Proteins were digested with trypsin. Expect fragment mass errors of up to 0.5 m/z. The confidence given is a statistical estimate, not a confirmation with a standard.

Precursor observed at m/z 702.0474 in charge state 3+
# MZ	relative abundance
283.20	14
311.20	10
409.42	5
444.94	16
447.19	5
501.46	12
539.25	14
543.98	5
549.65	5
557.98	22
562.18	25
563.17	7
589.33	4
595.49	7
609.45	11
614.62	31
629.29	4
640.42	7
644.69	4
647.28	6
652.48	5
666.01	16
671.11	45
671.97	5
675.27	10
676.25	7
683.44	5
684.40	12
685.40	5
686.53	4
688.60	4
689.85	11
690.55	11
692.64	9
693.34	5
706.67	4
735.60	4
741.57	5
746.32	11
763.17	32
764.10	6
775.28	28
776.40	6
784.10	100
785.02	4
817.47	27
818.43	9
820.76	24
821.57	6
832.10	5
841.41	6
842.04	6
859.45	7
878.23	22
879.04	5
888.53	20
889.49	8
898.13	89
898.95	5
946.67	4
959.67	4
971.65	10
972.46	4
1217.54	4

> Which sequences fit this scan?
1. EGYDDIALILLAPASTASKR	confident, 99%

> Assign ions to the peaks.
y8: 817.47
y8²⁺: 409.42
y9: 888.53
y9²⁺: 444.94
y10²⁺: 501.46
y11²⁺: 557.98
y12²⁺: 614.62
y13²⁺: 671.11
y14²⁺: 706.67
y15²⁺: 763.17
y16²⁺: 820.76
y17²⁺: 878.23
y18²⁺: 959.67
b6: 693.34
b4-H2O: 447.19
b6-H2O: 675.27
b7-H2O: 746.32
b8-H2O: 859.45
y5 or b5-H2O: 562.18
y8 iso1: 818.43
y9 iso1: 889.49

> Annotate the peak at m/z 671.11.
The ion observed at m/z 671.11 is y13²⁺. It represents the last 13 residues (LILLAPASTASKR), charge 2+.

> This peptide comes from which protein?
NF-kappa-B inhibitor cactus (CGI_10020475, K1QVQ8), residues 221 to 240 (shared; other genes: 4).

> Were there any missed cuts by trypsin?
n = 1; after K19.

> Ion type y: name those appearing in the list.
y8, y9, y10, y11, y12, y13, y14, y15, y16, y17 and y18.